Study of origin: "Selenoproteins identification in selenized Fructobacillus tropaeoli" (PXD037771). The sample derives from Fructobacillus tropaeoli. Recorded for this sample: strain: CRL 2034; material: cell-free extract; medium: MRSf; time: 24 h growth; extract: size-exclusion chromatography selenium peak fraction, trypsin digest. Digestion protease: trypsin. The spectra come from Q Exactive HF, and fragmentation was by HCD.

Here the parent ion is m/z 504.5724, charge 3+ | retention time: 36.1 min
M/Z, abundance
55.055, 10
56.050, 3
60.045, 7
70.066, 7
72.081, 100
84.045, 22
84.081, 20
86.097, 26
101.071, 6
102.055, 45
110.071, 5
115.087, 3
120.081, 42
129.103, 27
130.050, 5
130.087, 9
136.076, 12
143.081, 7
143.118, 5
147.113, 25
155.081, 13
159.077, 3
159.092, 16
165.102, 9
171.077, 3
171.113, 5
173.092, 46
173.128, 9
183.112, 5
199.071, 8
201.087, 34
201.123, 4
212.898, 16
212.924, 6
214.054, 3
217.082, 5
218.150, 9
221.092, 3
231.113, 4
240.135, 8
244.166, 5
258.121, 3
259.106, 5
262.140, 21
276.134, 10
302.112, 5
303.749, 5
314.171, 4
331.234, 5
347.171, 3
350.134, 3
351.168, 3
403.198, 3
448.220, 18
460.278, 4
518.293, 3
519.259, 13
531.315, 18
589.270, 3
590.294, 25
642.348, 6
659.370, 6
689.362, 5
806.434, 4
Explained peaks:
m/z 147.113: y1 +K
m/z 262.140: y2 +D
m/z 448.220: y3 +W
m/z 519.259: y4 +A
m/z 590.294: y5 +A
m/z 689.362: y6 +V
m/z 129.103: y1-H2O
m/z 130.087: y1-NH3
m/z 240.135: b2-H2O
m/z 403.198: b3-H2O
m/z 102.055: a1
m/z 350.134: internal YGE
m/z 60.045: immonium S
m/z 72.081: immonium V
m/z 84.045: immonium E-H2O
m/z 84.081: immonium K-NH3
m/z 136.076: immonium Y
m/z 159.092: immonium W
Candidate peptides:
1. EKYGESEVAAWDK (prob. 99%)
Modified residues: none | Bonds covered: 6 of 12 | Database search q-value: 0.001 | Neutral mass: 1510.695 Da | Order taken from the database: E1-E7